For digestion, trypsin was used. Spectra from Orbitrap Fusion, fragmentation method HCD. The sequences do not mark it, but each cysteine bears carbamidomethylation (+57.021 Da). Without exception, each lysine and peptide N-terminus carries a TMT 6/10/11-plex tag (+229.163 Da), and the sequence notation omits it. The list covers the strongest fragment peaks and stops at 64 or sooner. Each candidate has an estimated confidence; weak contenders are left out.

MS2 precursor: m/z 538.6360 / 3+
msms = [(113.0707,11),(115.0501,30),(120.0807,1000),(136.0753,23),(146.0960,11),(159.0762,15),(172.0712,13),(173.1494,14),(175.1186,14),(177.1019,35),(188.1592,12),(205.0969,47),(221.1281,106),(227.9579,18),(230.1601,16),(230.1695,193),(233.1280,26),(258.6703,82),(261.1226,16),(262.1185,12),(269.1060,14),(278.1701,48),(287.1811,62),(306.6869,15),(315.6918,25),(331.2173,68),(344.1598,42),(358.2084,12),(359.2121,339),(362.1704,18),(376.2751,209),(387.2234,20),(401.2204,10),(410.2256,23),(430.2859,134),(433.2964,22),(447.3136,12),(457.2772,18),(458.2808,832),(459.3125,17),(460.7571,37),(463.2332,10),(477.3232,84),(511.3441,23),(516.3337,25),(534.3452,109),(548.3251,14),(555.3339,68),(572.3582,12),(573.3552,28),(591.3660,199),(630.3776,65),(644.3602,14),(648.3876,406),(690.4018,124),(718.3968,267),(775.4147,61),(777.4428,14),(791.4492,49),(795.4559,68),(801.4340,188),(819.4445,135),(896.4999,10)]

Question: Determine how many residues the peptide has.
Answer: Peptide length = 11 residues.

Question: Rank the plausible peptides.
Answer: EVPYTFGGGTK
Confidence in the match: 99%
Other contenders: none found

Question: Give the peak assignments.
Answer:
mz,ion
376.28,y1 +K
477.32,y2 +T
534.35,y3 +G
591.37,y4 +G
648.39,y5 +G
795.46,y6 +F
896.50,y7 +T
359.21,b1 +E
458.28,b2 +V
555.33,b3 +P
718.40,b4 +Y
819.44,b5 +T
459.31,y2-H2O
230.16,y2-H2O++
516.33,y3-H2O
258.67,y3-H2O++
573.36,y4-H2O
287.18,y4-H2O++
630.38,y5-H2O
315.69,y5-H2O++
777.44,y6-H2O
801.43,b5-H2O
331.22,a1
430.29,a2
690.40,a4
791.45,a5
115.05,int(GG)
159.08,int(GT)
172.07,int(GGG)
177.10,int(FG-CO)
205.10,int(FG)
233.13,int(PY-CO)
261.12,int(PY)
262.12,int(FGG)
344.16,int(PYT-H2O)
362.17,int(PYT)
120.08,imm. F
136.08,imm. Y
230.17,tag ion